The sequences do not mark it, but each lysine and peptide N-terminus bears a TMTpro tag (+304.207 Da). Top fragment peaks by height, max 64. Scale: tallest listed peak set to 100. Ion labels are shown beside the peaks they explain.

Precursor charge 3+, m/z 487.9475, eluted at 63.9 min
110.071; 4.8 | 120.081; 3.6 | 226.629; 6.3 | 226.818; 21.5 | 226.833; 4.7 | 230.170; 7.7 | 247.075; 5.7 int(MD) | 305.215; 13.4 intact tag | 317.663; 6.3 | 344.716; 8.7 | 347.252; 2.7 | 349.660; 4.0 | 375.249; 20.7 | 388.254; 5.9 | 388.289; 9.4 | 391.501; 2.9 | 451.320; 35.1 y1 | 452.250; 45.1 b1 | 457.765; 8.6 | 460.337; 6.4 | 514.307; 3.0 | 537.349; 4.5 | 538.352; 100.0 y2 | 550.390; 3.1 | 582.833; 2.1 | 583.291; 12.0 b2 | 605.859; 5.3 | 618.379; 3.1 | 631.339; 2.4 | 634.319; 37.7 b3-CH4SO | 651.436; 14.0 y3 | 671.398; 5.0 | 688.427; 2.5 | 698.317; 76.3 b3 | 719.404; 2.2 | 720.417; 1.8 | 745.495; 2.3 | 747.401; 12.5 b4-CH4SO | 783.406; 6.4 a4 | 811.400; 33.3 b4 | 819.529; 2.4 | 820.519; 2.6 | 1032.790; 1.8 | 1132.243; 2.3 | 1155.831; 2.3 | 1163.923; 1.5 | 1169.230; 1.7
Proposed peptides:
1. M[Oxidation]MDLISK: 0.99
Theoretical neutral mass: 1460.8228 Da
Explained intensity: 69%
Backbone bonds with an ion: 6 of 6
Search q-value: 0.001
Neutral mass: 1460.821 Da
Order not shown by the fragments: none

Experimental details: The protease used was trypsin. Acquired on Orbitrap Fusion Lumos.